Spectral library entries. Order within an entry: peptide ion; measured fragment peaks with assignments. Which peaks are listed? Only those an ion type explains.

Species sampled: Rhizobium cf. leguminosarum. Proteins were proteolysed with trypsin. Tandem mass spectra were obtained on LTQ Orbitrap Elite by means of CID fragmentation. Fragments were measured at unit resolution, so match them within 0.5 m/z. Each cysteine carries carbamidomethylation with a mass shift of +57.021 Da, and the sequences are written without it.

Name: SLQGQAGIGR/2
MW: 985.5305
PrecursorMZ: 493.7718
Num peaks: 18
156.84 78 y1-H2O
172.84 152 a2
200.82 146 b2
231.87 252 y2
345.02 88 y3
393.50 999 y8++
402.02 408 y4
450.04 71 y9++
473.11 159 y5
484.93 525 precursor-H2O++
514.02 75 b5
585.15 97 b6
601.26 68 y6
658.18 597 y7
659.24 137 y7 iso1
755.15 83 b8
786.22 291 y8
787.14 71 y8 iso1
Confidence: confident, 99%

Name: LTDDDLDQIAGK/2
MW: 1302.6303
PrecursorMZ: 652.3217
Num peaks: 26
203.90 102 y2
214.90 133 b2
274.92 184 y3
388.10 122 y4
445.02 105 b4
516.17 156 y5
532.15 131 a5
541.95 119 b5-H2O
560.08 145 b5
595.59 265 y11++
631.19 355 y6
632.18 106 y6 iso1
643.11 743 precursor-H2O++
673.11 110 b6
744.27 283 y7
788.19 95 b7
859.29 217 y8
860.20 89 y8 iso1
974.29 240 y9
975.30 89 y9 iso1
1029.34 158 b9
1089.35 999 y10
1090.30 324 y10 iso1
1100.37 164 b10
1101.29 136 b10 iso1
1190.36 118 y11
Confidence: confident, 99%

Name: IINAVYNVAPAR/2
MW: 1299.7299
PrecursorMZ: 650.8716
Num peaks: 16
342.98 954 y3
412.08 156 b4
414.02 737 y4
511.17 331 b5
537.53 217 y10++
627.21 338 y6
641.75 671 precursor-H2O++
790.27 999 y7
791.19 242 y7 iso1
870.28 257 b8-NH3
887.33 585 b8
889.37 481 y8
941.35 212 b9-NH3
958.36 933 b9
959.36 303 b9 iso1
1074.46 347 y10
Confidence: confident, 99%

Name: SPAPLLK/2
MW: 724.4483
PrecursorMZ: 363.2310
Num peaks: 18
146.84 64 y1
156.84 244 a2
184.84 293 b2
237.87 57 b3-H2O
255.96 150 b3
260.00 17 y2
319.53 999 y6++
354.02 464 precursor-H2O++
466.10 20 b5
470.16 349 y4
471.18 89 y4 iso1
541.20 797 y5
542.19 176 y5 iso1
561.28 31 b6-H2O
579.19 85 b6
580.06 20 b6 iso1
638.27 73 y6
639.35 35 y6 iso1
Confidence: probable, 90%